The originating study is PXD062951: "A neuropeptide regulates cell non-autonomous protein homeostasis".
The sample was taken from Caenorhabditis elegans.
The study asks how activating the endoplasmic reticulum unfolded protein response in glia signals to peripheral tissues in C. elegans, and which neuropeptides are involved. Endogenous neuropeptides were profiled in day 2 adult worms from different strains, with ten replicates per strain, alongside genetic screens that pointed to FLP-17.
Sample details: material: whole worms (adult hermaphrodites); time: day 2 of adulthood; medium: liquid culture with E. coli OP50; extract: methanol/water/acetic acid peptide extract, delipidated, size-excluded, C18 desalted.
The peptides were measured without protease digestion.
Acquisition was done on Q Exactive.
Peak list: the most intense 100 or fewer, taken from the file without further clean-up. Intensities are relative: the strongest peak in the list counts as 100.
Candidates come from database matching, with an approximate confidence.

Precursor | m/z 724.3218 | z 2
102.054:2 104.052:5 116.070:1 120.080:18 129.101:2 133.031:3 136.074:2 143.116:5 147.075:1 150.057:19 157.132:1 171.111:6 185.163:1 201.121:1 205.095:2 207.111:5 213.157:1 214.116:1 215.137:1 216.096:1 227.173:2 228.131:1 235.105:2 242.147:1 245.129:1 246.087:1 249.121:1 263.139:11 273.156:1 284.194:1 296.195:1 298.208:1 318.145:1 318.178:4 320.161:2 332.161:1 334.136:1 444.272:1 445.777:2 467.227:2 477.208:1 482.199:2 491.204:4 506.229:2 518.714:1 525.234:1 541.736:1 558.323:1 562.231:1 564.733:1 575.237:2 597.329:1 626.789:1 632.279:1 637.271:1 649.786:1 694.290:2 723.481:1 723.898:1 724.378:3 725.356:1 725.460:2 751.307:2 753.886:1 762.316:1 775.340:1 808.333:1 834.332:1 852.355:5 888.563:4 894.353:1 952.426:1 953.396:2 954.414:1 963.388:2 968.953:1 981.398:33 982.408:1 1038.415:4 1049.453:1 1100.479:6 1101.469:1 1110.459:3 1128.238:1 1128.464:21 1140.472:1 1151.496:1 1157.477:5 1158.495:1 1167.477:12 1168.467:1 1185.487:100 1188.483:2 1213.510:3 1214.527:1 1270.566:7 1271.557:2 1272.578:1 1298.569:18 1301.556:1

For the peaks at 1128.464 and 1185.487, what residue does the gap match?
It works out to 57.023, which fits glycine (G) (residue mass 57.021).

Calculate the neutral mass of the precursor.
1446.629 Da. Working: subtract the proton mass 1.00728 from the m/z, then multiply by 2.

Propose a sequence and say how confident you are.
SFDRMGGTEFGLM (firm, 99%)

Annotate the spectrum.
y1+ at 150.057, y2+ at 263.139, y3+ at 320.161, y4+ at 467.227, y11+ at 1213.510, b2+ at 235.105, b4+ at 506.229, b5+ at 637.271, b6+ at 694.290, b7+ at 751.307, b8+ at 852.355, b9+ at 981.398, b9++ at 491.204, b10+ at 1128.464, b10++ at 564.733, b11+ at 1185.487, b12+ at 1298.569, b12++ at 649.786, y2-H2O+ at 245.129, b9-H2O+ at 963.388, b9-H2O++ at 482.199, b10-H2O+ at 1110.459, b11-H2O+ at 1167.477, a2+ at 207.111, a12+ at 1270.566, internal GL-CO at 143.116, internal GL at 171.111, internal FG at 205.095, internal GGT at 216.096, internal MGG at 246.087, internal FGL at 318.178, internal EFG at 334.136, immonium E at 102.054, immonium M at 104.052, immonium F at 120.080, b9+ isotope at 982.408

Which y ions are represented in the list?
y1, y2, y3, y4 and y11.